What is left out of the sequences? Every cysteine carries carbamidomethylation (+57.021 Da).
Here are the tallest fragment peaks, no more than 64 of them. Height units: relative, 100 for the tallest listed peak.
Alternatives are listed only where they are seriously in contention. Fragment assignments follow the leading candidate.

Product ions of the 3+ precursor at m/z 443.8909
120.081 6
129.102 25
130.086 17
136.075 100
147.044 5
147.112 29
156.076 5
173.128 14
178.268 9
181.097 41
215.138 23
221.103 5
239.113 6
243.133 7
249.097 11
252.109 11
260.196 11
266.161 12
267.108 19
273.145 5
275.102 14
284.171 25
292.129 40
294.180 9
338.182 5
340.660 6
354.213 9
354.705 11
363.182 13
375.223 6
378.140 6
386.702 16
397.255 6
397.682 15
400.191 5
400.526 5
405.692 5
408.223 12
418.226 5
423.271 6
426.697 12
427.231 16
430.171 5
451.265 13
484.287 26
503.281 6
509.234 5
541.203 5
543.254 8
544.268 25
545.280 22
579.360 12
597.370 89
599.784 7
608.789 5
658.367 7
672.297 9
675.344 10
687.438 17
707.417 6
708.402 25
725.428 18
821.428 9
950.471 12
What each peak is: [(147.11, "y1+"), (294.18, "y2+"), (408.22, "y3+"), (545.28, "y4+"), (273.15, "y4++"), (658.37, "y5+"), (821.43, "y6+"), (950.47, "y7+"), (544.27, "y8++"), (363.18, "y8+++"), (608.79, "y9++"), (243.13, "b2+"), (509.23, "b4+"), (672.30, "b5+"), (129.10, "y1-H2O+"), (130.09, "y1-NH3+"), (599.78, "y9-H2O++"), (215.14, "a2+"), (430.17, "int. HEY"), (543.25, "int. HEYI"), (120.08, "imm. F"), (136.08, "imm. Y")]
Peptide call: LEHEYIHNFK
Chance of being right: 0.99
Mods: none
Calculated monoisotopic mass: 1328.6513 Da
Mass error: -0.3 ppm
Bonds covered: 9 of 9
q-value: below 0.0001
Likely interfering peptide: YQLSIHK (2+), giving y2+ 284.17, b2+ 292.13, y3+ 397.26, y4+ 484.29, y5+ 597.37, y6+ 725.43

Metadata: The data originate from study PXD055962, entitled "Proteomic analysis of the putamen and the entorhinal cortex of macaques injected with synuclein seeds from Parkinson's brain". The digestion used trypsin. The peptide ions were fragmented by HCD; the mass spectrometer was Orbitrap Fusion Lumos.